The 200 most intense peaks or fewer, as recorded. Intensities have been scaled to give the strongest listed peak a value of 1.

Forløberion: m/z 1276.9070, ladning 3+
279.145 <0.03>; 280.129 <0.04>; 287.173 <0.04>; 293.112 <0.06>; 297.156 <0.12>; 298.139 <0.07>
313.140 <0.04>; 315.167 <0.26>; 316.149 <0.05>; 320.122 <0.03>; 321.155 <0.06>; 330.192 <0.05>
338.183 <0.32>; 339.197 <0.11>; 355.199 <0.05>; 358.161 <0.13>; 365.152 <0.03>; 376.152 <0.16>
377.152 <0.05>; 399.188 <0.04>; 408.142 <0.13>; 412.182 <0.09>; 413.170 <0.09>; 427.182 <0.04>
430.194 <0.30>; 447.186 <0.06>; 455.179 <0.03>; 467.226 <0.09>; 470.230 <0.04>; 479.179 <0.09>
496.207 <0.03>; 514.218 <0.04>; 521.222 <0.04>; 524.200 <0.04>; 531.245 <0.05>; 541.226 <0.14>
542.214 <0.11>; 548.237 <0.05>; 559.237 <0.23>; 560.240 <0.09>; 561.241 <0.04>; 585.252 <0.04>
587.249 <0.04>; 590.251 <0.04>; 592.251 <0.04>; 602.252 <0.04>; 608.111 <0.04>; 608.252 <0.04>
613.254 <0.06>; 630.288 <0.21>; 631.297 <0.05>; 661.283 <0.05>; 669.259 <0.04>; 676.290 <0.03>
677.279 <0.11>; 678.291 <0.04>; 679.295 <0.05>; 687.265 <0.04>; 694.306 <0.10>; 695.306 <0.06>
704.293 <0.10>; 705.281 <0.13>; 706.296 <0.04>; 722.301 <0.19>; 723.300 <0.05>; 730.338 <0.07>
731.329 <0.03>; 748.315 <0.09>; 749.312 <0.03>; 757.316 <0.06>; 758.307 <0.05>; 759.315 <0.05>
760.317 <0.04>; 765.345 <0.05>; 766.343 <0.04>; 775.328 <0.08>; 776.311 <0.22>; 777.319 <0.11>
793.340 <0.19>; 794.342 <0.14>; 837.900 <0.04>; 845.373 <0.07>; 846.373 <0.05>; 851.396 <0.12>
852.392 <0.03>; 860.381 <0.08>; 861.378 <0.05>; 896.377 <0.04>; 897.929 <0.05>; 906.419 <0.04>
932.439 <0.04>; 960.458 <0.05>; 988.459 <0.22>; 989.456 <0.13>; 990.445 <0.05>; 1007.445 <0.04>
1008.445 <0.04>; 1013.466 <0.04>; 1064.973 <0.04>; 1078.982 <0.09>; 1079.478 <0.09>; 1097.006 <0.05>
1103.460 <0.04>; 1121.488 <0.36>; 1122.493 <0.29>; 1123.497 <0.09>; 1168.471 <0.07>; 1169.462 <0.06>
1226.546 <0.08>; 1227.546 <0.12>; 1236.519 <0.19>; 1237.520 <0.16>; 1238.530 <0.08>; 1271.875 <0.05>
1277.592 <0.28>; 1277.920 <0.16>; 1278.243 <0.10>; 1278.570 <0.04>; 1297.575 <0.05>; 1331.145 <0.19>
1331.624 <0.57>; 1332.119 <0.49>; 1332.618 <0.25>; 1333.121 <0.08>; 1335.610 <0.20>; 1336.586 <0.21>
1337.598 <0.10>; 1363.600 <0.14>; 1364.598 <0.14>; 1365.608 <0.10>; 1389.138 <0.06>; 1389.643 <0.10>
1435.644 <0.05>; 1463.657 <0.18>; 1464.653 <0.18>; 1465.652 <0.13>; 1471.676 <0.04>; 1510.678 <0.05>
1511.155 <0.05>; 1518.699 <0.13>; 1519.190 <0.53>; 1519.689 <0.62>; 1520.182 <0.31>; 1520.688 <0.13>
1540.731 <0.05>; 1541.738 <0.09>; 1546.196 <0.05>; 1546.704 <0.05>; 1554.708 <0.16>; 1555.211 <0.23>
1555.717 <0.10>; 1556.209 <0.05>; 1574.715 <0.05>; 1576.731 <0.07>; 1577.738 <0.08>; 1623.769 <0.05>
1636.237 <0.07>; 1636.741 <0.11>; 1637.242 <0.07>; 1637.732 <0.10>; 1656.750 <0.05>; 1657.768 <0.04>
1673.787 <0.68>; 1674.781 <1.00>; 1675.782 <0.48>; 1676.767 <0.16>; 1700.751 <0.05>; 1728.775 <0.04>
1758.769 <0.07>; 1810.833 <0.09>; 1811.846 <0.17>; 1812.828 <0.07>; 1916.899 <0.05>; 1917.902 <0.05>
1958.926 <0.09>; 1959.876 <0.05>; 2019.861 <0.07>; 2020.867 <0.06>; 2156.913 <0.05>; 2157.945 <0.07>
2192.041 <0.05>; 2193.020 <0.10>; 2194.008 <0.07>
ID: NSLDEYAPYDPEKDSFFHPIQVDNFTEYEYR - almost certain, 99%
Molecular formula: C175H238N40O58 | Calculated monoisotopic mass: 3827.6904 Da | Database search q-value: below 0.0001 | Protein match: Small ribosomal subunit protein mS29 (LtaPh_1200400, A0A640KGW8) | Residues: 382-412 | Precursor neutral mass: 3827.699 Da
Marked peaks: a3 at 287.173, internal EY at 293.112, b3-H2O at 297.156, b3-NH3 at 298.139, b3 at 315.167, internal SLD at 316.149, y2-NH3 at 321.155, y2 at 338.183, internal PEK at 355.199, internal LDE at 358.161, internal PYD at 376.152, internal PYD isotope at 377.152, internal DEY at 408.142, b4-H2O at 412.182, b4-NH3 at 413.170, b4 at 430.194, internal APYD at 447.186, y3 at 467.226, internal DEYA at 479.179, internal LDEY at 521.222, a5 at 531.245, b5-H2O at 541.226, b5-NH3 at 542.214, b5 at 559.237, b5 isotope at 560.240, b5 2nd isotope at 561.241, y4-NH3 at 613.254, y4 at 630.288, a6 at 694.306, a6 isotope at 695.306, b6-H2O at 704.293, b6-NH3 at 705.281, b6 at 722.301, b6 isotope at 723.300, internal PYDPEK at 730.338, a7 at 765.345, a7 isotope at 766.343, b7-H2O at 775.328, b7-NH3 at 776.311, b7-NH3 isotope at 777.319, b7 at 793.340, b7 isotope at 794.342, y6 at 860.381, y6 isotope at 861.378, y7 at 1007.445, y7 isotope at 1008.445, y8 at 1121.488, y8 isotope at 1122.493, y8 2nd isotope at 1123.497, b10 at 1168.471, y9 at 1236.519, y9 isotope at 1237.520, y9 2nd isotope at 1238.530, y11 at 1463.657, y11 isotope at 1464.653, y11 2nd isotope at 1465.652, y24++ at 1518.699, y12 at 1576.731, y12 isotope at 1577.738, y13-NH3 at 1656.750, y13 at 1673.787, y13 isotope at 1674.781, y13 2nd isotope at 1675.782, y14 at 1810.833, y14 isotope at 1811.846, y17 at 2192.041

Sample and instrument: The study's record names Leishmania tarentolae and Trypanosoma cruzi cruzi. Digestion was done with trypsin. Spectra were recorded on Q Exactive using HCD fragmentation.